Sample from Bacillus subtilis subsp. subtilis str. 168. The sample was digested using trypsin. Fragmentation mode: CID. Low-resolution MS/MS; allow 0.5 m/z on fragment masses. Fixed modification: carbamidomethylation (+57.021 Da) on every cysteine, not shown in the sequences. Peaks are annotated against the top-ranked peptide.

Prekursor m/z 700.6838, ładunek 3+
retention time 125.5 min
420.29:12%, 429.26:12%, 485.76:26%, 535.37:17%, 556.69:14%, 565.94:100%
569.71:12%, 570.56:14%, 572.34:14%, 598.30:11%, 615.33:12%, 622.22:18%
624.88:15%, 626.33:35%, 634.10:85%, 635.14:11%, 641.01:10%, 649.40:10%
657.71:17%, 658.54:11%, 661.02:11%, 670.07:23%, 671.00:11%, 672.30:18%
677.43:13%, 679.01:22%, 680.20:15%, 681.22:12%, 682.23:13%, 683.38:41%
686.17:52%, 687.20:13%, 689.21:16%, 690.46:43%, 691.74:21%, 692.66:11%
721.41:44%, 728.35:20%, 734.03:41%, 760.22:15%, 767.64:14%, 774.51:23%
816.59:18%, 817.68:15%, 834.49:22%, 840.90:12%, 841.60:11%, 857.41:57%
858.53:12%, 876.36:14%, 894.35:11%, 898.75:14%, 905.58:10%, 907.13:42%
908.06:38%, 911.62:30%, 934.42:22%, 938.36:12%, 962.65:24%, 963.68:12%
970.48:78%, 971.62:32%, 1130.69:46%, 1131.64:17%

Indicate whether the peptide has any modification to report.
No, none to report.

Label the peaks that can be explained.
420.29 is y3; 429.26 is b8++; 485.76 is b9++; 535.37 is y4; 565.94 is y11++; 615.33 is b6; 624.88 is b13-H2O++; 634.10 is b13++; 690.46 is b14++; 721.41 is y6; 728.35 is b7; 734.03 is b15++; 834.49 is y7; 840.90 is b17++; 857.41 is b8; 858.53 is b8 13C; 905.58 is y8; 962.65 is y9; 963.68 is y9 13C; 970.48 is b9; 971.62 is b9 13C; 1130.69 is y11; 1131.64 is y11 13C

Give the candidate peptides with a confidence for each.
HADSFGIELPAGAISVDWSK
Reliability: near certain

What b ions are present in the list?
b6, b7, b8, b9, b13, b14, b15 and b17.

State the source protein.
Dihydrolipoyl dehydrogenase (acoL, O34324), residues 61 to 80.